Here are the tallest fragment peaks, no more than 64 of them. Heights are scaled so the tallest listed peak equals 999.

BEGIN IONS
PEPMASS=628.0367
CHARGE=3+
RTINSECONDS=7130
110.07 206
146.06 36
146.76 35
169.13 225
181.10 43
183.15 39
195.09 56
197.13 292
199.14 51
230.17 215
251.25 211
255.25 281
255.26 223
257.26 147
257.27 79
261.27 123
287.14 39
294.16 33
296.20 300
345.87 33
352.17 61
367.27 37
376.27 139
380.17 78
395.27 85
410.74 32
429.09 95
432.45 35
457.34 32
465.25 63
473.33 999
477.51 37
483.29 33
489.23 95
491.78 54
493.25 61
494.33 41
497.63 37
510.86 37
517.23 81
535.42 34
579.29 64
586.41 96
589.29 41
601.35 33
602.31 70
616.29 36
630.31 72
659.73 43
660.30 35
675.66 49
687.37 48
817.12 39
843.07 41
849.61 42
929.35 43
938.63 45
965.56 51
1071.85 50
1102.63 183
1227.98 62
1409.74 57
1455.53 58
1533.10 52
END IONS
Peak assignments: 376.27 = y1 +K[TMT6plex], 473.33 = y2 +P, 586.41 = y3 +I, 965.56 = y8, 483.29 = y8 2+, 601.35 = y10 2+ +VH, 287.14 = b2 +[Acetyl]-ML, 465.25 = b4-H2O, 146.06 = a1, 294.16 = int VHG, 296.20 = int PVV, 395.27 = int PVVV, 494.33 = int PVVVV, 110.07 = imm H, 230.17 = cleaved tag
Putative peptide: [Acetyl]-MLPVVVVHGGAGHIPK[TMT6plex]
Chance of being right: 90%
Molecular formula: C84[13C]4H145N22[15N]O20S | Calculated monoisotopic mass: 1881.0861 Da | Precursor error: +1.1 ppm | From protein: Isoaspartyl peptidase/L-asparaginase (A0A3Q2D7G8) | Position in protein: 1-16 | Protein's organism: Cyprinodon variegatus | Observed mass: 1881.088 Da

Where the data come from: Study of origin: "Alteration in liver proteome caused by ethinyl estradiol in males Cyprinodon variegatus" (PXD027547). Sample source (organism): Cyprinodon variegatus. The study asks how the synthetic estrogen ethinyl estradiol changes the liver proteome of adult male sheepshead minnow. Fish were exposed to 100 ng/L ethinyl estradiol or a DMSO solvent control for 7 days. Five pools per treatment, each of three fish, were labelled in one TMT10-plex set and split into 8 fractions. Conditions of this sample: run type: fraction series; material: liver; sex: male; TMT mix: 5 ethinyl estradiol 100 ng/L pools and 5 solvent control (DMSO) pools; time: 7 days exposure. Protease used: trypsin. Measured on LTQ Orbitrap Elite.